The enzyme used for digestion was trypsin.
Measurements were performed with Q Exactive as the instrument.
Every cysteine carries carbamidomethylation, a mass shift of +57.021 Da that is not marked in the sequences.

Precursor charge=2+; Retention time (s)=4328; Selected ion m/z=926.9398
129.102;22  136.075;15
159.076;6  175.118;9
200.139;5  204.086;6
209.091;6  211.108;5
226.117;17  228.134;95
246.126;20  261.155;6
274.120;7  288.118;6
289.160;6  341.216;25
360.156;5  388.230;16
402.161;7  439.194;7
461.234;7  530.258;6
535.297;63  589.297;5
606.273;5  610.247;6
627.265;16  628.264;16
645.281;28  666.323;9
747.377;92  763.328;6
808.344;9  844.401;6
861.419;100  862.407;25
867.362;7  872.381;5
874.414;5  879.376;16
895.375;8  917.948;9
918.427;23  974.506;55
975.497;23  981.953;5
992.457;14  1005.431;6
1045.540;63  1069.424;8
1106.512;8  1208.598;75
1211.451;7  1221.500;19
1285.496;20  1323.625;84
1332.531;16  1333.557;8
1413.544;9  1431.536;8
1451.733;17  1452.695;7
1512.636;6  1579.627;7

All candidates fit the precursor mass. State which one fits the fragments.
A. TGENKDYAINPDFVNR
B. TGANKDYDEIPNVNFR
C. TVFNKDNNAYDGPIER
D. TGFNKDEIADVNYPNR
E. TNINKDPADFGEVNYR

The answer is A. A count of matched b and y ions gives 20 for A, 3 for B, 1 for C, 3 for D and 1 for E.

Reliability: 0.99
Labelled peaks: 136.075 (imm. Y), 159.076 (b2), 175.118 (y1), 200.139 (internal IN-CO), 228.134 (internal IN), 288.118 (b3), 289.160 (y2), 360.156 (internal PDF), 388.230 (y3), 402.161 (b4), 530.258 (b5), 535.297 (y4), 627.265 (b6-H2O), 628.264 (b6-NH3), 645.281 (b6), 747.377 (y6), 808.344 (b7), 844.401 (y7-NH3), 861.419 (y7), 879.376 (b8), 917.948 (prec-H2O 2+), 918.427 (prec-NH3 2+), 974.506 (y8), 992.457 (b9), 1045.540 (y9), 1106.512 (b10), 1208.598 (y10), 1323.625 (y11), 1451.733 (y12)